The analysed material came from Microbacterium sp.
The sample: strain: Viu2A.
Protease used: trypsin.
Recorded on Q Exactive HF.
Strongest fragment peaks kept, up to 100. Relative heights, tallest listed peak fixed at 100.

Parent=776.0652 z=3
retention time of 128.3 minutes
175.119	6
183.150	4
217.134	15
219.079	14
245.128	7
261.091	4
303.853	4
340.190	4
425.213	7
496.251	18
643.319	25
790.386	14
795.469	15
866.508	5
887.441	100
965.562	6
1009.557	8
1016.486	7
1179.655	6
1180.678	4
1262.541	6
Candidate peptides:
* GLPLEKDLVVDMEPFFASYR: 99%
Elemental formula: C108H164N24O31S | Monoisotopic mass: 2325.1715 Da | Cleavages seen: 11 of 19
Fragment annotation:
175.119,y1
217.134,internal PF-CO
245.128,internal PF
261.091,internal ME
425.213,y3
496.251,y4
643.319,y5
790.386,y6
866.508,b8
887.441,y7
965.562,b9
1016.486,y8
1179.655,b11
1262.541,y10